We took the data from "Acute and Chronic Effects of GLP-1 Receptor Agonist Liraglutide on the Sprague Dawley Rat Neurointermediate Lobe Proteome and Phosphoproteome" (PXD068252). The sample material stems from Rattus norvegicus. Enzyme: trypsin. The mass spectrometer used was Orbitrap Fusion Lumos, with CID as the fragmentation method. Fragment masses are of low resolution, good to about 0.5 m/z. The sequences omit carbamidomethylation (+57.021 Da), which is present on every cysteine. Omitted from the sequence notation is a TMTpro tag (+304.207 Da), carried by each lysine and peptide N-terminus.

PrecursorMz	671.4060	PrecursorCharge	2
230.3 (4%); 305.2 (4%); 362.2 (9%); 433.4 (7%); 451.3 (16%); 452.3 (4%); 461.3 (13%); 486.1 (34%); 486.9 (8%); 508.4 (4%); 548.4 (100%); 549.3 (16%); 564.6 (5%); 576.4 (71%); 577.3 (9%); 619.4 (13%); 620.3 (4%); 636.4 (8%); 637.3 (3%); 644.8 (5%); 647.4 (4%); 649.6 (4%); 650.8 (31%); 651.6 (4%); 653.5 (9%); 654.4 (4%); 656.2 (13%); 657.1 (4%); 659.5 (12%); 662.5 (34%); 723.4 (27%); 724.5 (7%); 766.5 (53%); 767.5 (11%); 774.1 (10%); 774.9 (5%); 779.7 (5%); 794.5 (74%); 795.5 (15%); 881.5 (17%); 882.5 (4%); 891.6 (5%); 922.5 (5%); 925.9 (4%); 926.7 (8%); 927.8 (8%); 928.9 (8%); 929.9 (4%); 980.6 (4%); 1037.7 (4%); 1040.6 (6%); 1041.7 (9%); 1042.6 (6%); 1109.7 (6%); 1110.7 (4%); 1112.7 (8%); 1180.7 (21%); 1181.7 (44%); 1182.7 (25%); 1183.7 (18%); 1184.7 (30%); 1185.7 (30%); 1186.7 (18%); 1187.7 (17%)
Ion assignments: 451.3 = y1; 619.4 = y3; 766.5 = y4; 881.5 = y5; 980.6 = y6; 362.2 = b1; 461.3 = b2; 576.4 = b3; 723.4 = b4; 794.5 = b5; 891.6 = b6; 548.4 = y2 or a3; 662.5 = parent-18^2; 452.3 = y1 iso1; 577.3 = b3 iso1; 620.3 = y3 iso1; 724.5 = b4 iso1; 767.5 = y4 iso1; 795.5 = b5 iso1; 882.5 = y5 iso1
Proposed peptide: GVDFAPK
Confidence: almost certain
Modifications: only the fixed ones
Formula: C50[13C]14H102N10[15N]4O16
Precursor mass error: +1.9 ppm
Explained intensity: 50%
Measured neutral mass: 1340.797 Da